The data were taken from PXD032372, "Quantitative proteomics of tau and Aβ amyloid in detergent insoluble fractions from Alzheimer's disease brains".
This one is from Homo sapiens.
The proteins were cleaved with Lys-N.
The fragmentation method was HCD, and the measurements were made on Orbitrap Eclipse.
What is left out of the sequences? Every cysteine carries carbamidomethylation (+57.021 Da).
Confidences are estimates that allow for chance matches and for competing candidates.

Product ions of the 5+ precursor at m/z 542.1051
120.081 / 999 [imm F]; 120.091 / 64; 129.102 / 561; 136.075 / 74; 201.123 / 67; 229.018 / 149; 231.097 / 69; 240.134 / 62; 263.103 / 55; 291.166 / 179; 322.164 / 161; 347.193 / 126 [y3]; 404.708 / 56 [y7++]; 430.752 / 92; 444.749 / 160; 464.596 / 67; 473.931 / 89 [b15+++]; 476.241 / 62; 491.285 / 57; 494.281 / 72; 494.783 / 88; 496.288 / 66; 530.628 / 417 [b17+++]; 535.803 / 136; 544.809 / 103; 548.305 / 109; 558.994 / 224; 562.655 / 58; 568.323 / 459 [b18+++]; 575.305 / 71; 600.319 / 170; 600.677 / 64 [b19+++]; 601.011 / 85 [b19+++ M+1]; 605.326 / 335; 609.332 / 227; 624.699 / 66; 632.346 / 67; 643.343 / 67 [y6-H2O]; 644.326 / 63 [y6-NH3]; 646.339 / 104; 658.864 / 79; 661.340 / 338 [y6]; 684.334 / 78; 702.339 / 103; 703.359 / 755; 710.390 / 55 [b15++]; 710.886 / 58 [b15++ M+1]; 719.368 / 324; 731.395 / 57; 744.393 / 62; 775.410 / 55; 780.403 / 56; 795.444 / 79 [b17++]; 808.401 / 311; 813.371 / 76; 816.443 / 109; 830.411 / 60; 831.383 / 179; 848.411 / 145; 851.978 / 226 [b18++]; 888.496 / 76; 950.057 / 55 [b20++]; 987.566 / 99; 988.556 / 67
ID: KLVGGTTPGKGGQTHLGLPVFNTVKEA
Estimated confidence: very likely
Elemental formula: C121H200N34O36; Monoisotopic mass: 2705.4864 Da; Precursor error: +1.0 ppm; Cleavages seen: 7 of 26; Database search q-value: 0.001; Source protein: Succinate--CoA ligase [ADP/GDP-forming] subunit alpha, mitochondrial (SUCLG1, P53597); Order taken from the database: K1-H15, L16-G17, N22-V24, K25-A27
Likely interfering peptide: KQKGADFLVTEVENGGSLGSK/4 at m/z 541.79, with y3 = 291.166, y5 = 491.285, y6 = 548.305, y7 = 605.326, y8 = 719.368, b7 = 775.410, y9 = 848.411, b8 = 888.496, b9 = 987.566